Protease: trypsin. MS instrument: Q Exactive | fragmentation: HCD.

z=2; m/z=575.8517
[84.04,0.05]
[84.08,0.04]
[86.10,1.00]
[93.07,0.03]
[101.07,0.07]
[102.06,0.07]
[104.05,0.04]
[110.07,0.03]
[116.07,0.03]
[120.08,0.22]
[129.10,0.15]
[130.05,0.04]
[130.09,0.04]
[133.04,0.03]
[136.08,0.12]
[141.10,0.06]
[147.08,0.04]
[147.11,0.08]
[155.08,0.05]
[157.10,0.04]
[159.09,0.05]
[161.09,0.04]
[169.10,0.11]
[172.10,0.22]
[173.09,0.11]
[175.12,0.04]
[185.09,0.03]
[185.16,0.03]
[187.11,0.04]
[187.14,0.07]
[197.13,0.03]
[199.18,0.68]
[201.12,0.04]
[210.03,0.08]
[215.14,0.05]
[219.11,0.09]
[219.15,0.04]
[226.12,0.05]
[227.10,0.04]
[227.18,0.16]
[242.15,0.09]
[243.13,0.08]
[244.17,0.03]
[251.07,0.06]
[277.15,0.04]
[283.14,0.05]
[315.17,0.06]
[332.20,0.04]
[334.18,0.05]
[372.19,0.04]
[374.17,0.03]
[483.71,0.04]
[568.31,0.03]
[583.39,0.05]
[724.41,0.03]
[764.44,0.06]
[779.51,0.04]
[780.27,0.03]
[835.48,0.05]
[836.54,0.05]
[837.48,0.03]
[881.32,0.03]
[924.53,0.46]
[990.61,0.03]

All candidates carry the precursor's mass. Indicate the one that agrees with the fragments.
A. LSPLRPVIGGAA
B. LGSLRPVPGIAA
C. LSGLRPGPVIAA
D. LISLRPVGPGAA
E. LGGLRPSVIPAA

Chosen: D (LISLRPVGPGAA). For the b and y ions, the match counts are 3 for A, 2 for B, 3 for C, 11 for D and 2 for E.

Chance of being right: 99%
Assignments: 161.09 y2; 315.17 y4; 372.19 y5; 568.31 y7; 724.41 y8; 924.53 y10; 227.18 b2; 583.39 b5; 779.51 b7; 836.54 b8; 990.61 b10; 199.18 a2; 129.10 int(VG-CO); 155.08 int(GP); 157.10 int(VG); 197.13 int(PV); 201.12 int(IS); 226.12 int(PGA); 283.14 int(GPGA); 86.10 imm L/I